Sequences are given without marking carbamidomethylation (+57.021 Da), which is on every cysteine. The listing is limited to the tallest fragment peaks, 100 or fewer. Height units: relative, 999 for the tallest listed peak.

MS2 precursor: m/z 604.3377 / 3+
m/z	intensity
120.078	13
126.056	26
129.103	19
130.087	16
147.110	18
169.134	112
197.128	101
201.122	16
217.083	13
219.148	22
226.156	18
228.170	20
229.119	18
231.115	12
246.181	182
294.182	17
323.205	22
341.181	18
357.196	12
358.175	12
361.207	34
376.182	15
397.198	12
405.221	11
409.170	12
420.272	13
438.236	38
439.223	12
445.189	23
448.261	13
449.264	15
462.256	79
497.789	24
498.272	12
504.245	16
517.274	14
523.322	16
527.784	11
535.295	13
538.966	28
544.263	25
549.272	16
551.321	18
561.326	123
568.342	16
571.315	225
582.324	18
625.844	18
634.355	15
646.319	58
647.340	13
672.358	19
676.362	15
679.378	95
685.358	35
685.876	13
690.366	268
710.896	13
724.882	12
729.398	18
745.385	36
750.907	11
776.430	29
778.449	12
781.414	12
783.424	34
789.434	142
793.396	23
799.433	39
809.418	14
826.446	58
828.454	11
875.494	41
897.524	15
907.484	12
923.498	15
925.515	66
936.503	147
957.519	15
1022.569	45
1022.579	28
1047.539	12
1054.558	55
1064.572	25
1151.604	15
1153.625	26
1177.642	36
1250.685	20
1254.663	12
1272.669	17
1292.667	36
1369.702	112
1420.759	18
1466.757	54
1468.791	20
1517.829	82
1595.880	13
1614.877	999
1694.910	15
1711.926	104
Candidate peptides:
#1 VPPPKDLQFVEVTDVK, 99%
Mods: none
Precursor mass error: +2.0 ppm
Matched intensity: 74%
Backbone bonds with an ion: 15 of 15
Ions assigned: {"120.078": "Imm-F", "129.103": "y1-H2O", "130.087": "y1-NH3", "147.110": "y1", "169.134": "a2", "197.128": "b2", "201.122": "internal VT", "217.083": "internal TD", "226.156": "internal PK", "228.170": "y2-H2O", "229.119": "internal DL", "246.181": "y2", "294.182": "b3", "323.205": "internal PPK", "341.181": "internal PKD", "361.207": "y3", "438.236": "internal PPKD", "462.256": "y4", "504.245": "internal DLQF", "538.966": "y14+++", "551.321": "internal PPKDL", "561.326": "y5", "571.315": "y15+++", "582.324": "internal PKDLQ", "625.844": "b11++", "634.355": "b6", "672.358": "y6-H2O", "679.378": "internal PPKDLQ", "690.366": "y6", "710.896": "y12++", "750.907": "y13-NH3++", "783.424": "b14++", "789.434": "y7", "799.433": "y14-NH3++", "875.494": "b8", "936.503": "y8", "1022.569": "b9", "1047.539": "y9-NH3", "1064.572": "y9", "1177.642": "y10", "1250.685": "b11", "1292.667": "y11", "1420.759": "y12", "1517.829": "y13", "1614.877": "y14", "1694.910": "y15-NH3", "1711.926": "y15"}

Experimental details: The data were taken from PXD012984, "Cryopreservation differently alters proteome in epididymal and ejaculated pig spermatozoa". Material from Sus scrofa domesticus was analysed. Experimental condition: material: spermatozoa. Proteolysis was carried out with trypsin. The data come from TripleTOF 5600.